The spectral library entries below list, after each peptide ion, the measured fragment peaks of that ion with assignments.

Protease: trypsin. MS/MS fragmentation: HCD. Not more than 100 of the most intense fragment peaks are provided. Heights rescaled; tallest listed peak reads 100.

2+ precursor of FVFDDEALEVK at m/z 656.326
110.072/18
120.081/100 <Imm-F>
127.087/2
129.067/2
129.103/19 <y1-H2O>
130.066/4
130.087/6 <y1-NH3>
132.081/2
133.062/2
136.076/21
141.103/3
143.118/5
145.098/2
147.114/11 <y1>
155.082/2
157.134/4
158.094/2
159.093/7
169.098/4
171.113/3
173.093/2
173.129/3
175.120/12
183.150/5
185.130/5
185.166/9
187.088/4
187.109/2
197.129/3
199.109/2
199.181/3
201.125/4
204.136/3
211.145/3
212.103/2
213.087/4
213.161/5
215.140/4
216.099/3
219.150/44 <a2>
226.120/3
228.136/3
230.113/19
235.109/5
243.135/4
244.167/3
246.183/5 <y2>
247.146/10 <b2>
249.161/2
256.167/3
258.124/5
263.105/2
286.143/2
301.189/9
314.174/2 <int(EAL)>
316.117/3 <int(DEA)>
316.169/2
342.206/2 <int(LEV)>
357.216/3 <y3-H2O>
360.107/2 <int(DDE)>
375.226/3 <y3>
378.133/2 <int(FDD)>
430.171/2
431.135/3
445.217/3
488.315/3 <y4>
515.343/2
544.219/2
559.358/3
578.205/3
601.297/2
630.365/2
654.361/2
658.425/2
673.267/3
688.397/2 <y6>
691.291/2
701.403/4
702.389/2
714.388/3
759.377/2
803.423/5 <y7>
820.335/3
830.439/4
833.454/2
861.449/5
872.462/2
879.451/2
887.479/4
918.446/8 <y8>
943.531/3
980.523/4
988.527/2
1008.523/5
1037.555/2
1051.563/9
1065.516/15 <y9>
1079.560/5
1085.553/2
1102.571/5
Confidence in the match: 99%

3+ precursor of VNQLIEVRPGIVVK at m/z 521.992
110.072/13
120.081/100
120.091/7
127.087/13
129.066/11
129.103/74 <y1-H2O>
130.087/61 <y1-NH3>
132.077/23
136.076/64
141.102/8
143.119/9
147.113/100 <y1>
159.092/10
169.098/34
173.129/7 <y3^2>
175.120/22
182.130/12
186.091/8
186.126/12 <a2>
196.145/8
197.094/27 <b2-NH3>
197.130/15
199.181/16
200.140/48
201.123/7
207.114/48
214.119/37 <b2>
214.156/20
221.129/7
224.141/7
226.083/20
226.467/8
228.136/16
235.110/13
242.151/9
243.109/44
243.136/9
246.182/48 <y2>
249.124/22
260.198/11
288.205/9
294.144/7
311.176/7
316.167/8
322.142/7
325.152/11 <b3-NH3>
339.170/7
341.222/7
342.179/15 <b3>
345.251/8 <y3>
356.193/22 <int(NQL)>
382.218/12
385.259/7
393.218/23
410.240/8
434.295/25 <y8^2>
477.629/7
498.814/31 <y9^2>
555.357/51 <y10^2>
588.307/8
611.897/39 <y11^2>
612.409/27 <y6>
622.405/9
631.345/9
652.378/8
660.383/8
665.371/8
666.920/10 <y12-H2O^2>
667.419/31 <y12-NH3^2>
675.931/10 <y12^2>
701.395/21
715.922/8
716.412/7
724.441/8 <y13-NH3^2>
725.435/9
732.950/11 <y13^2>
743.184/8
751.452/17
762.424/11
765.471/10
768.514/10 <y7>
807.458/22
808.472/10
814.483/32
837.476/11
850.524/11
864.540/21
867.581/16 <y8>
868.568/13
878.538/9
935.608/11
963.602/14
977.615/15
989.586/11
996.622/38 <y9>
1076.689/7
1077.687/7
1088.655/14
1109.710/36 <y10>
1222.796/17 <y11>
Confidence in the match: 99%

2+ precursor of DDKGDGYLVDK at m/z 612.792
110.072/55
112.087/4
115.087/4
120.081/24
129.066/4
129.103/100 <y1-H2O>
130.066/4
130.087/26 <y1-NH3>
136.076/29 <Imm-Y>
141.102/3
143.119/9
147.114/44 <y1>
155.081/3
157.134/6
158.093/4
159.076/5
159.093/7
164.072/7
166.061/3
169.134/3
171.113/4
173.129/4
175.120/29
181.097/11
183.114/5
183.149/3
185.056/3
185.129/3
187.072/4
195.090/6
197.129/3
200.140/4
201.124/7
204.135/5
207.112/5
213.124/3
215.140/14
216.140/4
218.151/4
226.119/12
226.155/3
235.116/4
240.136/8
243.136/9
244.133/7 <y2-H2O>
244.166/8
251.151/3
258.146/6
260.198/3
262.142/15 <y2>
276.103/4
276.161/4
279.114/3
285.135/3
292.131/3
293.129/4
313.189/4
315.204/3
319.199/4
345.225/4
361.209/5 <y3>
430.235/3
474.293/3 <y4>
497.766/5 <y9^2>
506.223/4
555.278/3 <y10^2>
569.348/4
585.374/4
594.281/3
597.297/4
602.790/4
604.277/4 <p-NH3^2>
606.312/3
610.321/4
616.333/10
681.364/5
682.355/4
694.380/4 <y6>
720.329/4
721.354/3
756.420/12
768.393/14
795.432/5
834.379/4
848.418/3 <y8-H2O>
864.384/3 <b8>
866.428/18 <y8>
907.414/4
953.434/6
964.462/10
978.444/9
981.441/5
990.450/3
994.485/3
1041.500/4
1052.512/9
1077.496/3
1080.501/7
1093.510/11
1217.553/3
Confidence in the match: 99%